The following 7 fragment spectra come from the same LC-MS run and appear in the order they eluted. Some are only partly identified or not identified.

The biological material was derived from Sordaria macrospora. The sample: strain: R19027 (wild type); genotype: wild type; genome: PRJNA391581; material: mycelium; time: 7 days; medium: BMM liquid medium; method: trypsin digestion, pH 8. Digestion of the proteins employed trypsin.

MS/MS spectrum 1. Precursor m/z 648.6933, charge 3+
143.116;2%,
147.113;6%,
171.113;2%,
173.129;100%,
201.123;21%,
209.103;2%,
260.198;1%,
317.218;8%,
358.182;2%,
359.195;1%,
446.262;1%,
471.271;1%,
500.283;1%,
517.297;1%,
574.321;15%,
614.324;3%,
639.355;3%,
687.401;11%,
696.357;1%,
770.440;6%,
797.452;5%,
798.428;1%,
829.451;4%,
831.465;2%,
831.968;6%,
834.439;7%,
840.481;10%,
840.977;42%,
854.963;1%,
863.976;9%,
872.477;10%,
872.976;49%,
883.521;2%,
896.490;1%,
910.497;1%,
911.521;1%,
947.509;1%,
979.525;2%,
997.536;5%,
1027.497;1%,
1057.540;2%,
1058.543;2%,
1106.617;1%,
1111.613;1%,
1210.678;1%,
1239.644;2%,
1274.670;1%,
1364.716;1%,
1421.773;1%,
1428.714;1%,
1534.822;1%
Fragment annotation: y1 at 147.11, y2 at 260.20, y3 at 317.22, y4 at 446.26, y5 at 517.30, y6 at 574.32, y7 at 687.40, y8 at 834.44, y9 at 947.51, y18²⁺ at 872.48, b2 at 201.12, b10 at 896.49, b11 at 997.54, y8-CH4SO at 770.44, y9-CH4SO at 883.52, y18-CH4SO²⁺ at 840.48, y18-NH3²⁺ at 863.98, b11-H2O at 979.53, b13-H2O at 1239.64, a2 at 173.13, internal LG at 171.11, internal SGGR at 358.18
Proposed peptide: TVSGGRLPAGTLM(+15.99)LGAEGIK (confidence 99%)
PTMs: oxidation on M13
Molecular formula: C83H146N24O27S
Taxon: Sordaria macrospora
Stretches of unproven order: T1-V2, S3-G10

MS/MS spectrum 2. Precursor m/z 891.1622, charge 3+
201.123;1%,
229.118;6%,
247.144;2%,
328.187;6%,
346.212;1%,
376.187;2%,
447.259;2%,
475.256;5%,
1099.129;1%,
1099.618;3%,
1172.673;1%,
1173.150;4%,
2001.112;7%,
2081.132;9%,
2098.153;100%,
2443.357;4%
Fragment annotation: y17 at 2001.11, y18 at 2098.15, y19²⁺ at 1099.13, y21 at 2443.36, b2 at 229.12, b3 at 328.19, b4 at 475.26, y18-NH3 at 2081.13, a2 at 201.12, a4 at 447.26, internal VF at 247.14, internal VFV at 346.21, internal EVF at 376.19
Proposed peptide: VEVFVPPYLLNGKPRPSFTLQNR (confidence 60%)

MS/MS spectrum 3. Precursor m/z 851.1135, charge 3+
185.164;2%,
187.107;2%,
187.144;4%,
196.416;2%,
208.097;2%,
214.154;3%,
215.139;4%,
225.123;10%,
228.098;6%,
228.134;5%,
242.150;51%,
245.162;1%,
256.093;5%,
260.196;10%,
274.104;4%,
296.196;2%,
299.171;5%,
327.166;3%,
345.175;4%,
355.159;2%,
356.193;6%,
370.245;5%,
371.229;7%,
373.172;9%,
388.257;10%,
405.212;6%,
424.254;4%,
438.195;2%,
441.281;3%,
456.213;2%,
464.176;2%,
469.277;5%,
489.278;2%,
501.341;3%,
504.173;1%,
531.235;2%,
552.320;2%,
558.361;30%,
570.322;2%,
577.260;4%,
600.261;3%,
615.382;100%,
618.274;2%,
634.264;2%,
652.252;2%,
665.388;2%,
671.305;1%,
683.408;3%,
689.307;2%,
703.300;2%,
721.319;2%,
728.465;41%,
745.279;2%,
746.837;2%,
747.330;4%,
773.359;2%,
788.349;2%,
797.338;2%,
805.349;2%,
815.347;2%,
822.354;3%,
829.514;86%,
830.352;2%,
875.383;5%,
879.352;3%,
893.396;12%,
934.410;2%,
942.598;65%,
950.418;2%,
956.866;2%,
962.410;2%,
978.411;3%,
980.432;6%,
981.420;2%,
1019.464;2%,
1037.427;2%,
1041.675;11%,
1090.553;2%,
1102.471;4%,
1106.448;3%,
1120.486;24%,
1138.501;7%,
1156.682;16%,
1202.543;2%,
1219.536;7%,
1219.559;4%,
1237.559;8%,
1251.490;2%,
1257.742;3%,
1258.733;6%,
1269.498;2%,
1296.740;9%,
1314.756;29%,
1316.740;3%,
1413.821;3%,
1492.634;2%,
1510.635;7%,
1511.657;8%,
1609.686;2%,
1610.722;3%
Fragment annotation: y2 at 260.20, y3 at 388.26, y4 at 501.34, y5 at 558.36, y6 at 615.38, y7 at 728.47, y8 at 829.51, y9 at 942.60, y10 at 1041.68, y11 at 1156.68, y12 at 1257.74, y13 at 1314.76, y14 at 1413.82, b2 at 242.15, b3 at 405.21, b5 at 577.26, b7 at 721.32, b8 at 822.35, b9 at 893.40, b10 at 980.43, b12 at 1138.50, b13 at 1237.56, y3-H2O at 370.25, y3-NH3 at 371.23, y13-H2O at 1296.74, b2-NH3 at 225.12, b7-H2O at 703.30, b9-H2O at 875.38, b10-H2O at 962.41, b12-H2O at 1120.49, b13-H2O at 1219.56, b16-H2O at 1492.63, a2 at 214.15, internal IT-CO at 187.14, internal IT at 215.14, internal LGG at 228.13, internal GTD-H2O at 256.09, internal GTD at 274.10, internal GLQ at 299.17, internal SGTV at 345.18, internal GGLQ at 356.19, internal VGTD at 373.17, internal QYGD at 464.18
Proposed peptide: IQYGDGSTASGTVGTDVITLGGLQIK (confidence 99%)
PTMs: none
Molecular formula: C110H183N29O40
Taxon: Sordaria macrospora
Stretches of unproven order: I1-Q2, G4-D5, G6-S7, G11-T12, I25-K26

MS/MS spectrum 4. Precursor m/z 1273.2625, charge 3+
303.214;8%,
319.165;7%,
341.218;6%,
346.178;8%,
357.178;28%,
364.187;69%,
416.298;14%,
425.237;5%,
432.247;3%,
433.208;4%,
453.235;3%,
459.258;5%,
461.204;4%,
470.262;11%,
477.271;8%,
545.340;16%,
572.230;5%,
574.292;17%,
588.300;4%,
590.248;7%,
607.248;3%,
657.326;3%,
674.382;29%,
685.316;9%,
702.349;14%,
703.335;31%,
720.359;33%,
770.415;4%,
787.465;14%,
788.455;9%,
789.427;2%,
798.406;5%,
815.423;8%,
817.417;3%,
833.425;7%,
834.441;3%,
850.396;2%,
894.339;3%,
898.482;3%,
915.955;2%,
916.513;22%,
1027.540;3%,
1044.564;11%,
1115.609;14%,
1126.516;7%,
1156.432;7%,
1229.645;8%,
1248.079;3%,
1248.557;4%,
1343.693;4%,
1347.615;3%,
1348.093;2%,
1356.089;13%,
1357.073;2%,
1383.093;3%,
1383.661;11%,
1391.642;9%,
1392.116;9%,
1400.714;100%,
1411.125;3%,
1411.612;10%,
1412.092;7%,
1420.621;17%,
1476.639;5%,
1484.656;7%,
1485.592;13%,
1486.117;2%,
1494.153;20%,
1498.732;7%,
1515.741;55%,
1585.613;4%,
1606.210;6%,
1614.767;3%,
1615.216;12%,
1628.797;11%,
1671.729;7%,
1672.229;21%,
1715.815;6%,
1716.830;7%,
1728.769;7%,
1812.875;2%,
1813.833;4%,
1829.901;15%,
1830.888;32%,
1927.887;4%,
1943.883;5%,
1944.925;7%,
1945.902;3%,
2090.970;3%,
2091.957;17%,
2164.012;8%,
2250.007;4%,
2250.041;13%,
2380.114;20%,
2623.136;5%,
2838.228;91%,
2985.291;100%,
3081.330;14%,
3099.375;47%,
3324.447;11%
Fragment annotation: y2 at 303.21, y3 at 416.30, y4 at 545.34, y5 at 674.38, y6 at 787.47, y7 at 916.51, y8 at 1044.56, y9 at 1115.61, y10 at 1229.65, y11 at 1343.69, y12 at 1400.71, y13 at 1515.74, y16 at 1829.90, y17 at 1944.93, y20 at 2250.04, b3 at 364.19, b4 at 477.27, b6 at 720.36, y8-NH3 at 1027.54, y13-NH3 at 1498.73, y16-NH3 at 1812.88, y17-NH3 at 1927.89, y26-NH3²⁺ at 1411.13, y27-NH3²⁺ at 1484.66, y30-NH3 at 3324.45, b3-H2O at 346.18, b4-H2O at 459.26, b5-NH3 at 574.29, b6-H2O at 702.35, b6-NH3 at 703.34, b7-H2O at 815.42, b33-NH3²⁺ at 1813.83, internal LLN at 341.22, internal LNE at 357.18, internal LLNE at 470.26
Proposed peptide: SYLLNEIFGASEDESAFDNSIDGNNAQEIEELKR (confidence 99%)
PTMs: none
Molecular formula: C163H249N43O63
Taxon: Sordaria macrospora
Stretches of unproven order: S1-L3, N5-E6, I7-E14, S15-F17, N19-I21, K33-R34

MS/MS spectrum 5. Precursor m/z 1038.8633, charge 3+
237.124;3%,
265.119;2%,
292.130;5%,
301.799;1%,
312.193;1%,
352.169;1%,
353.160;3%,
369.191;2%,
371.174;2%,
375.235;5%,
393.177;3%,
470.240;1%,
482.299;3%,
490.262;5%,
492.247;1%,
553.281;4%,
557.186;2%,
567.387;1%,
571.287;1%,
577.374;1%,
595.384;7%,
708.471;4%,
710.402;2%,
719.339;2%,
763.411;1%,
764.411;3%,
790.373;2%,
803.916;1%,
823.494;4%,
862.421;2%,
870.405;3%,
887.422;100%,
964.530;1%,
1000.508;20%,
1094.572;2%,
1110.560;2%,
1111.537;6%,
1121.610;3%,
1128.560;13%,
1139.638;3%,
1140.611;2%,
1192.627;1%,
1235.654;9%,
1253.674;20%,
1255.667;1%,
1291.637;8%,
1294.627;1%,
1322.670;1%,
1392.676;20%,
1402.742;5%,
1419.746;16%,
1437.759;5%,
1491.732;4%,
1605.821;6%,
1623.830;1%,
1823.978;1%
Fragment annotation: y3 at 375.24, y4 at 490.26, y6 at 719.34, y7 at 790.37, y8 at 887.42, y9 at 1000.51, y10 at 1128.56, y11 at 1291.64, y12 at 1392.68, y13 at 1491.73, b3 at 312.19, b5 at 482.30, b6 at 595.38, b7 at 708.47, b8 at 823.49, b11 at 1139.64, b12 at 1253.67, b14 at 1437.76, b15 at 1623.83, b17 at 1823.98, y4-NH3²⁺ at 237.12, y8-NH3 at 870.41, y9-NH3²⁺ at 492.25, y10-H2O at 1110.56, y10-NH3 at 1111.54, b6-H2O at 577.37, b11-H2O at 1121.61, b12-H2O at 1235.65, b14-H2O at 1419.75, b15-H2O at 1605.82, a6 at 567.39, internal TY at 265.12, internal YQ at 292.13, internal PSW-H2O at 353.16, internal PSW at 371.17, internal TYQ at 393.18, internal PSWV at 470.24, internal PSWVT at 571.29
Proposed peptide: IPTIGIIDTNTNPSWVTYQIPANDDSLR (confidence 99%)
PTMs: none
Molecular formula: C138H216N36O46
Taxon: Sordaria macrospora
Stretches of unproven order: I1-T3, I4-G5, T9-T11, P13-S14, N23-D24, S26-R28

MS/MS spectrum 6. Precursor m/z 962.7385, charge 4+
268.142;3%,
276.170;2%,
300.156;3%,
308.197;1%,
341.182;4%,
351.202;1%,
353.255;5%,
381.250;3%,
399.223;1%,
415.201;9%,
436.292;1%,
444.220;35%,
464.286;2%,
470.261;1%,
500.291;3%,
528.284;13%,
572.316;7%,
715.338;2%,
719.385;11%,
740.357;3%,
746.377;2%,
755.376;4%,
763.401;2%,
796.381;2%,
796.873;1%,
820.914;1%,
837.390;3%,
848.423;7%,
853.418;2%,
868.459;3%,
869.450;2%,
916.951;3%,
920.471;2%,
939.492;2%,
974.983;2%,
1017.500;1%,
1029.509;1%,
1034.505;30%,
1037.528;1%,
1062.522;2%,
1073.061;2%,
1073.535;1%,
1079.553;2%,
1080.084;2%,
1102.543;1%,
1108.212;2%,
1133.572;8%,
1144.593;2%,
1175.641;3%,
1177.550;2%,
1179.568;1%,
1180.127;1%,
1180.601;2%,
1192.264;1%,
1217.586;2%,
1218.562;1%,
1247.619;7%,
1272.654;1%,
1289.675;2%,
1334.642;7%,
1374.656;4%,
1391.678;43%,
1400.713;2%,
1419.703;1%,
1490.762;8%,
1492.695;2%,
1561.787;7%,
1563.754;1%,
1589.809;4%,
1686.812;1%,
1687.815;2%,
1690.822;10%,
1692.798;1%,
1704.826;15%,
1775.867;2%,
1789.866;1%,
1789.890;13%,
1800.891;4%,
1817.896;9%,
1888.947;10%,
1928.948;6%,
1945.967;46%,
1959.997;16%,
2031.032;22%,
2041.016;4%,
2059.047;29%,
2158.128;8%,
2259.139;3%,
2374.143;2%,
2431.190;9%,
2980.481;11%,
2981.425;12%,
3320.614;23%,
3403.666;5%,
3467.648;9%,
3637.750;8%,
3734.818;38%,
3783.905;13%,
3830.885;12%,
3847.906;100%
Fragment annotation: y4 at 444.22, y5 at 572.32, y6 at 719.39, y7 at 848.42, y8 at 1034.51, y9 at 1133.57, y10 at 1247.62, y11 at 1334.64, y12 at 1391.68, y13 at 1490.76, y14 at 1561.79, y15 at 1690.82, y16 at 1789.89, y18 at 1960.00, y19 at 2031.03, y21 at 2259.14, y22 at 2374.14, y23 at 2431.19, y28 at 2980.48, y31 at 3320.61, y32 at 3467.65, y34 at 3637.75, y35 at 3734.82, b4 at 381.25, b5 at 528.28, b7 at 740.36, b8 at 868.46, b11 at 1175.64, b12 at 1289.68, b15 at 1589.81, b16 at 1704.83, b17 at 1817.90, b18 at 1888.95, b19 at 1945.97, b20 at 2059.05, b21 at 2158.13, b21²⁺ at 1079.55, y12-NH3 at 1374.66, y15-NH3²⁺ at 837.39, b5-CH4SO at 464.29, b12-NH3 at 1272.65, b13-NH3 at 1400.71, b16-H2O at 1686.81, b16-NH3 at 1687.82, b17-NH3 at 1800.89, b19-NH3 at 1928.95, b20-H2O at 2041.02, a4 at 353.26, a5 at 500.29, precursor at 3847.91, internal FK at 276.17, internal DIA at 300.16, internal PPL at 308.20, internal PDK at 341.18, internal GIVE at 399.22, internal PGLM(+15.99) at 415.20, internal KPPL at 436.29
Proposed peptide: LPGLM(+15.99)PDKPPLNQGDDIAGIVEAVGSNVWEFKPGDR (confidence 99%)
PTMs: oxidation on M5
Molecular formula: C171H267N45O54S
Taxon: Sordaria macrospora
Stretches of unproven order: G3-L4, P6-D7, P9-L11, P33-R36

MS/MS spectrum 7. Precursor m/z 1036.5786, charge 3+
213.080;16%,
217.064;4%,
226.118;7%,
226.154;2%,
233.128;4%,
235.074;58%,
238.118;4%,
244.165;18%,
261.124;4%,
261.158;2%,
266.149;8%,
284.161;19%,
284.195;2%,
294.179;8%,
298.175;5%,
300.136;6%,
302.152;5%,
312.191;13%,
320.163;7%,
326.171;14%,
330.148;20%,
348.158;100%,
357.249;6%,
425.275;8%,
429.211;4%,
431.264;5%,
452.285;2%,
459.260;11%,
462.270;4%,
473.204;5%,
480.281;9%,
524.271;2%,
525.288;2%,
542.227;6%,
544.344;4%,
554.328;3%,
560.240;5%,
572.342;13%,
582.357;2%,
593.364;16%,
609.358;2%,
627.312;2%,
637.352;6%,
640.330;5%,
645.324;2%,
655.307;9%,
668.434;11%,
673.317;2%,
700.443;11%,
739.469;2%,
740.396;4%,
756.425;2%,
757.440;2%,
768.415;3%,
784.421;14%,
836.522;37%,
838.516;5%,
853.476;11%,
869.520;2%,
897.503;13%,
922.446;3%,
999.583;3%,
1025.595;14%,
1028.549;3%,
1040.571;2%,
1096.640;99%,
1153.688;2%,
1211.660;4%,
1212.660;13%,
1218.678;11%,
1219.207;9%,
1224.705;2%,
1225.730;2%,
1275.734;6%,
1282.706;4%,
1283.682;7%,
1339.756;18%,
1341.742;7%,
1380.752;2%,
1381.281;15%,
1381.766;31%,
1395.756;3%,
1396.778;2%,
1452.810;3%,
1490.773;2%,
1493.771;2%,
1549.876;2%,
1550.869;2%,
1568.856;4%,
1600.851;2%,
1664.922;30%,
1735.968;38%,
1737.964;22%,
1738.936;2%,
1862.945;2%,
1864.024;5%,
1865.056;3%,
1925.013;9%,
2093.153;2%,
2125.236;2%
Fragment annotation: y2 at 244.17, y3 at 357.25, y6 at 668.43, y7 at 739.47, y8 at 836.52, y9 at 999.58, y10 at 1096.64, y11 at 1211.66, y12 at 1282.71, y17 at 1735.97, b2 at 235.07, b3 at 348.16, b5 at 560.24, b6 at 673.32, y2-H2O at 226.15, y15-H2O at 1549.88, b2-H2O at 217.06, b3-CH4SO at 284.16, b3-H2O at 330.15, b5-H2O at 542.23, b6-H2O at 655.31, a3 at 320.16, a6 at 645.32, internal PY-CO at 233.13, internal PY at 261.12, internal LF at 261.16, internal PAP at 266.15, internal IPT-H2O at 294.18, internal SIP at 298.18, internal IPT at 312.19, internal IPD at 326.17, internal IPTL at 425.28, internal PYPA at 429.21, internal PTLF at 459.26, internal DPYP at 473.20, internal PAPTI at 480.28, internal PDIPT at 524.27, internal PTLFL at 572.34, internal PAPTII at 593.36, internal PYPAPT at 627.31, internal PDIPTL at 637.35, internal PTLFLK at 700.44, y15-H2O 13C at 1550.87
Proposed peptide: M(+15.99)SIPDIPTLFLKPATALADPYPAPTIIPK (confidence 99%)
PTMs: oxidation on M1
Molecular formula: C147H235N31O40S
Taxon: Sordaria macrospora
Stretches of unproven order: M1-S2, P4-D5, P7-K12, P13-L17, P24-I26, P28-K29